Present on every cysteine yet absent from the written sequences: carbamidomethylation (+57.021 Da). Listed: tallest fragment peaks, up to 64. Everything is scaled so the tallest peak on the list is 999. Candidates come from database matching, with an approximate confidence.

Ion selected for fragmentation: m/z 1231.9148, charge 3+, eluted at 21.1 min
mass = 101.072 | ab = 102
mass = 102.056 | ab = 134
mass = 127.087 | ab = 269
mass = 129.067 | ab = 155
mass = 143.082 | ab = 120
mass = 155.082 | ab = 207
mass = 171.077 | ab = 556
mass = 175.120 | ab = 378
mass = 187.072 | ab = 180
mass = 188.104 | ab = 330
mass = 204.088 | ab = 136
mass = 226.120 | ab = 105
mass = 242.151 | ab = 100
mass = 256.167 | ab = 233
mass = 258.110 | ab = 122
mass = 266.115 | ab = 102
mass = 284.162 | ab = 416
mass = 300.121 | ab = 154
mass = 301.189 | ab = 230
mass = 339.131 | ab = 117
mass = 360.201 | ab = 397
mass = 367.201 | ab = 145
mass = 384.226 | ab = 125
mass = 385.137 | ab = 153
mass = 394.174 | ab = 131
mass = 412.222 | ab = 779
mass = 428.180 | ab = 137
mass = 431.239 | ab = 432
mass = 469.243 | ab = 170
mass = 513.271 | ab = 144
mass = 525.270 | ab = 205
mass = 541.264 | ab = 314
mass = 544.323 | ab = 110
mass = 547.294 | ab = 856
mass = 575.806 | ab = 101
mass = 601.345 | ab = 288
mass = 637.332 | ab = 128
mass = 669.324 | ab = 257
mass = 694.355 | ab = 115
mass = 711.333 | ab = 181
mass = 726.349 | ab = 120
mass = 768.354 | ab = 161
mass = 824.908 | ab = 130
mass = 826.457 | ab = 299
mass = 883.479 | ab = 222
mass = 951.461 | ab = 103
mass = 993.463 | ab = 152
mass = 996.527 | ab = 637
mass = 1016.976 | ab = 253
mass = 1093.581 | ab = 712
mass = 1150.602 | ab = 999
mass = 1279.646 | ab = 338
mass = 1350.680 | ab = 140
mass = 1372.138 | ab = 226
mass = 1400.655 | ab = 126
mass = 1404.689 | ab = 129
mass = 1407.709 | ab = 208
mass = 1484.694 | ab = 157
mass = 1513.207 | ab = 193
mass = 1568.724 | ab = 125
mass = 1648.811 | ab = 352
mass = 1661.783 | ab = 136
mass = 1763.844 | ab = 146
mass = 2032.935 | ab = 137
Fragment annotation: 175.12 y1, 360.20 y3, 431.24 y4, 544.32 y5, 601.35 y6, 826.46 y8, 883.48 y9, 996.53 y10, 1093.58 y11, 547.29 y11^2, 1150.60 y12, 575.81 y12^2, 1279.65 y13, 1350.68 y14, 1407.71 y15, 1648.81 y18, 824.91 y18^2, 1763.84 y19, 2032.94 y22, 1016.98 y22^2, 1372.14 y29^2, 1400.66 y30^2, 1484.69 y32^2, 1513.21 y33^2, 129.07 b2, 258.11 b3, 428.18 b5, 541.26 b6, 669.32 b7, 726.35 b8, 951.46 b11, 1661.78 b18, 1568.72 y34-17^2, 101.07 a2, 513.27 a6, 127.09 GP-28 internal, 143.08 P(+15.99)G-28 internal, 155.08 GP internal, 171.08 P(+15.99)G internal, 187.07 GE internal, 226.12 PQ internal, 242.15 LQ internal, 284.16 P(+15.99)GL internal, 300.12 GEP(+15.99) internal, 385.14 PGDD internal, 412.22 P(+15.99)GLQ internal, 469.24 P(+15.99)GLQG internal, 525.27 PP(+15.99)GEK internal, 102.06 immonium E
Plausible peptides:
1. AGEP(+15.99)GLQGPAGPP(+15.99)GEKGEPGDDGPSGAEGPP(+15.99)GPQGLAGQR | leaning
Measured neutral mass: 3692.723 Da

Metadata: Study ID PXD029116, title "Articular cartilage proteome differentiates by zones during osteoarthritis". Source organism: Homo sapiens. Sample conditions: material: articular cartilage; extract: deep zone. The protease here was trypsin. Instrument | Q Exactive.